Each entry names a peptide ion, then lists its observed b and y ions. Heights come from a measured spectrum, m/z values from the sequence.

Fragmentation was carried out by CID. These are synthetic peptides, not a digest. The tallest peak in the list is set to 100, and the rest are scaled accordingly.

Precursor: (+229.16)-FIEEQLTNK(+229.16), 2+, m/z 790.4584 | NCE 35
[
  [376.276, 34] [y1]
  [377.239, 67] [b1]
  [490.323, 85] [b2]
  [591.366, 86] [y3]
  [619.365, 73] [b3]
  [704.450, 52] [y4]
  [748.408, 62] [b4]
  [832.509, 50] [y5]
  [876.466, 62] [b5]
  [961.552, 75] [y6]
  [989.551, 52] [b6]
  [1090.598, 100] [b7]
  [1203.678, 61] [y8]
  [1204.641, 56] [b8]
]

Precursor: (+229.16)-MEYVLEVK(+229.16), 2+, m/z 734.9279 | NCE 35
[
  [359.239, 2] [y4++]
  [361.211, 33] [b1]
  [376.276, 65] [y1]
  [475.344, 90] [y2]
  [490.253, 95] [b2]
  [604.387, 59] [y3]
  [653.317, 92] [b3]
  [717.471, 96] [y4]
  [752.385, 82] [b4]
  [816.539, 53] [y5]
  [865.469, 59] [b5]
  [979.603, 71] [y6]
  [994.512, 100] [b6]
  [1093.580, 42] [b7]
  [1108.645, 42] [y7]
]

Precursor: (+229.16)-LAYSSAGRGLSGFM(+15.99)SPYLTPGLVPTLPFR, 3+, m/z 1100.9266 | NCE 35
[
  [414.291, 17] [b2]
  [419.240, 17] [y3]
  [577.355, 17] [b3]
  [646.862, 8] [b11++]
  [664.387, 8] [b4]
  [730.425, 67] [y6]
  [748.907, 17] [b13++]
  [785.953, 8] [y14++]
  [822.456, 33] [b6]
  [829.493, 25] [y7]
  [865.940, 17] [b15++]
  [902.987, 8] [y16++]
  [942.577, 8] [y8]
  [976.521, 25] [y17++]
  [995.998, 75] [b17++]
  [999.599, 25] [y9]
  [1005.032, 17] [y18++]
  [1035.578, 25] [b8]
  [1052.540, 100] [b18++]
  [1096.651, 25] [y10]
  [1180.101, 17] [b21++]
  [1197.699, 50] [y11]
  [1205.684, 17] [b10]
  [1236.643, 25] [b22++]
  [1240.162, 17] [y23++]
  [1275.681, 17] [y24++]
  [1286.178, 67] [b23++]
  [1292.716, 8] [b11]
  [1310.783, 33] [y12]
  [1349.737, 8] [b12]
  [1362.713, 42] [y26++]
  [1385.228, 8] [b25++]
  [1441.770, 17] [b26++]
  [1444.244, 50] [y27++]
  [1479.763, 25] [y28++]
  [1496.806, 8] [b13]
  [1563.830, 25] [b28++]
  [1570.899, 42] [y14]
  [1657.931, 8] [y15]
]

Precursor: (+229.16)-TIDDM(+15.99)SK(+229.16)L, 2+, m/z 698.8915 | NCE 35
[
  [559.329, 80] [b3]
  [633.344, 40] [b7++]
  [674.356, 100] [b4]
  [723.427, 40] [y4]
  [838.454, 60] [y5]
]